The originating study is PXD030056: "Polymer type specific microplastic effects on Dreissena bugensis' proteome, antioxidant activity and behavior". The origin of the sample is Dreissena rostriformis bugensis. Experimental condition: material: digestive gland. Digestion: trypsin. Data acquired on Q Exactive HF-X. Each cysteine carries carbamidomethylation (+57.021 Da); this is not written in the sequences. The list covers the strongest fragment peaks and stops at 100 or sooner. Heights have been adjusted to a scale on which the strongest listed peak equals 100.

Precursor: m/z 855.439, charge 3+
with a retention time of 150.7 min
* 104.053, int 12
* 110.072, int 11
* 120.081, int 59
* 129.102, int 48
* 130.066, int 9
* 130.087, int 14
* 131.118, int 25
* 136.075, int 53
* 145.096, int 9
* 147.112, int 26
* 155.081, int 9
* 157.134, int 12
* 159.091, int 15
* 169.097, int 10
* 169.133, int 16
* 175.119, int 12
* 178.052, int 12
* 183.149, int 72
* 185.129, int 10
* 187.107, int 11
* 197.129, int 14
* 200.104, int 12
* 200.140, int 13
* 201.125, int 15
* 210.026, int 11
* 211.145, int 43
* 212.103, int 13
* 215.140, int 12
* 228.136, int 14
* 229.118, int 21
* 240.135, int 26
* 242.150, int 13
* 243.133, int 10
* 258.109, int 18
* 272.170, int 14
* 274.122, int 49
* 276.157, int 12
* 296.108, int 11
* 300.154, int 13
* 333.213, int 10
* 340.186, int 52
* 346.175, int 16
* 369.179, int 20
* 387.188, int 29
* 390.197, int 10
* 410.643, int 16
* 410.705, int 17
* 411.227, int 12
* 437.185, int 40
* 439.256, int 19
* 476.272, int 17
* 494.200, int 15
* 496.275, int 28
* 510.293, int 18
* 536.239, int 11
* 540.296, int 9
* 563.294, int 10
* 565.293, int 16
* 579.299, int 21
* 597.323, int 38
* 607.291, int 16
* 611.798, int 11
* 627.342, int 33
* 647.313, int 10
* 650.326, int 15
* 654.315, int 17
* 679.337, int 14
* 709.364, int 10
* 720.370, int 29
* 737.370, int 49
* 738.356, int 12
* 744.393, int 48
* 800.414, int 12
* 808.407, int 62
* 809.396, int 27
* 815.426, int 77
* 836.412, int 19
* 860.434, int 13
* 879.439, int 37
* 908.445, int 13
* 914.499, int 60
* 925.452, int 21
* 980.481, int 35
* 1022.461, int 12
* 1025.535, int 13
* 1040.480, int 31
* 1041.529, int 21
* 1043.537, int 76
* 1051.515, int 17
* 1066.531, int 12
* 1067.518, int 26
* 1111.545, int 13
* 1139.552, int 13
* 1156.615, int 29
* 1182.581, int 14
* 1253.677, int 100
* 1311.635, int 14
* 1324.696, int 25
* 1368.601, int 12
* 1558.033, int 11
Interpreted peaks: 147.112 y1 +K, 333.213 y3 +SV, 496.275 y4 +Y, 597.323 y5 +T, 744.393 y6 +F, 815.426 y7 +A, 914.499 y8 +V, 1043.537 y9 +E, 1156.615 y10 +L, 1253.677 y11 +P, 627.342 y11(2+), 1324.696 y12 +A, 387.188 b3 +EKE, 925.452 b8, 1040.480 b9 +D, 1139.552 b10 +V, 1311.635 b12 +TA, 129.102 y1-18, 130.087 y1-17, 1025.535 y9-18, 240.135 b2-18, 369.179 b3-18, 565.293 b5-18, 679.337 b6-18, 908.445 b8-17, 1022.461 b9-18, 611.798 b11-18(2+), 647.313 b12-18(2+), 169.097 int AP, 169.133 int PV-28, 183.149 int PL-28, 187.107 int SV, 197.129 int PV, 200.140 int NL-28, 201.125 int VT, 211.145 int PL, 215.140 int LE-28, 228.136 int NL, 229.118 int LD, 243.133 int LE, 300.154 int EVA, 340.186 int PLE, 439.256 int PLEV, 510.293 int PLEVA, 120.081 imm. F, 136.075 imm. Y
Suggested sequence: EKEPVNLDDVTAPLEVAFTYSVK (confident, 99%)
Molecular formula: C116H182N26O39
Monoisotopic mass: 2563.3058 Da
Intensity explained: 58%
Bond coverage: 15 of 22
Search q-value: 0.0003
Neutral mass: 2563.295 Da
Likely co-fragmented peptide: LCYVALDFEQEM[Oxidation]ATAASSSSLEK, 3+, precursor 856.06. Ions: 274.122 b2, 276.157 y2, 437.185 b3, 476.272 y4, 607.291 b5, 720.370 b6, 737.370 y7, 808.407 y8, 879.439 y9, 980.481 y10, 1368.601 b11